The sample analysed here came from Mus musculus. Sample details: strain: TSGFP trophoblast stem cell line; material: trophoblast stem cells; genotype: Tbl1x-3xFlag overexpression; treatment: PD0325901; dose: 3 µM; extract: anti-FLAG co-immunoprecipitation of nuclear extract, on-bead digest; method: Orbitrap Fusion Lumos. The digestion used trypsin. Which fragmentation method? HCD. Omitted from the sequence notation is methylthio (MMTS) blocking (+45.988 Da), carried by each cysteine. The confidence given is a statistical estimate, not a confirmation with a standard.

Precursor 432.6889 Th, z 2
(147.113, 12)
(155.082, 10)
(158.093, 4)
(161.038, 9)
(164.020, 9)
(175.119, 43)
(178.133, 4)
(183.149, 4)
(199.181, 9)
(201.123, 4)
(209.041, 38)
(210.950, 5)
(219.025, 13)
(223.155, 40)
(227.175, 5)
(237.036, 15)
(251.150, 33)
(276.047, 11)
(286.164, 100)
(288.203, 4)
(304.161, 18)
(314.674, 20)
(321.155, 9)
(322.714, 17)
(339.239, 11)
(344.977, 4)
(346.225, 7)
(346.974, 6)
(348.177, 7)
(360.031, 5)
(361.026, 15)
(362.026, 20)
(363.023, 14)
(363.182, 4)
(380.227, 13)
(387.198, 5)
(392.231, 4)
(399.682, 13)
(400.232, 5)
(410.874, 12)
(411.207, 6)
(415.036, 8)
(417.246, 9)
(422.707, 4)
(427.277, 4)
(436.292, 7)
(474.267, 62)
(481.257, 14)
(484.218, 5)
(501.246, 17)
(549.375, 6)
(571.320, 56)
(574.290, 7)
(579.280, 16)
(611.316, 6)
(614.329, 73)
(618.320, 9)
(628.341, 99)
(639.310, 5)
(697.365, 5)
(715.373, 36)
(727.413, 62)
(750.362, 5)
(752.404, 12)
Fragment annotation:
ion	m/z
internal GP	155.082
y1-NH3	158.093
y1	175.119
a2	209.041
b2-H2O	219.025
b2	237.036
b3-H2O	276.047
y5²⁺	286.164
y2	304.161
y6²⁺	314.674
y3	417.246
y4	474.267
y5	571.320
y6-NH3	611.316
y6	628.341
y7-H2O	697.365
y7	715.373
Call: CSGPGLER (confident, 99%)
Mods: only the fixed ones | Theoretical neutral mass: 863.3630 Da | Explained intensity: 49% | Taxon: Mus musculus | Stretches of unproven order: none